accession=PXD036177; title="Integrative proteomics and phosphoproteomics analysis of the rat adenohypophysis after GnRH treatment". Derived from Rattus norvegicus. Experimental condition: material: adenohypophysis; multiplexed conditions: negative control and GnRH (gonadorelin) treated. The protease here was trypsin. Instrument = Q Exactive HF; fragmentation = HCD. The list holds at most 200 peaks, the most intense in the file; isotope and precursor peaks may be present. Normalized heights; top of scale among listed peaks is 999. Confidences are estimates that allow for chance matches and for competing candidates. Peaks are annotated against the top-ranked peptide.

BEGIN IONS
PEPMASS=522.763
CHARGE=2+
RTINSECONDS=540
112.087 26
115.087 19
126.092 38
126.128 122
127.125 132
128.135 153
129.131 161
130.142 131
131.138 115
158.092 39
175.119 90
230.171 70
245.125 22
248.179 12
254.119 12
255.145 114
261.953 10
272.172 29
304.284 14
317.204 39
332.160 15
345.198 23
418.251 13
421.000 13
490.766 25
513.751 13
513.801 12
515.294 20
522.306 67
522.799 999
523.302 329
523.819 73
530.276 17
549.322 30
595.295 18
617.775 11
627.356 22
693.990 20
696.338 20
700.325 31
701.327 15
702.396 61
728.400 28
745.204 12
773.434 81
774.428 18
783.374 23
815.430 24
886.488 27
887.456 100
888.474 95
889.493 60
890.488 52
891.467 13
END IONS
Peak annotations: 112.087 = R-NH3 immonium; 126.128 = reporter ion; 127.125 = reporter ion; 128.135 = reporter ion; 129.131 = reporter ion; 130.142 = reporter ion; 131.138 = reporter ion; 158.092 = y1-NH3; 175.119 = y1; 230.171 = intact tag; 245.125 = y2-NH3; 317.204 = a1; 332.160 = y3-NH3; 345.198 = b1; 513.751 = parent-H2O^2+; 595.295 = b3; 696.338 = b4; 700.325 = y6; 701.327 = y6 M+1; 783.374 = b5
Match: [TMT6plex]-DSYTSSR - 95%
PTMs: a TMT 6/10/11-plex tag on the N-terminus; Molecular formula: C40[13C]4H70N11[15N]O17; Theoretical neutral mass: 1043.5086 Da; Bond coverage: 5 of 6; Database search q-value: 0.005; Order not shown by the fragments: S2-Y3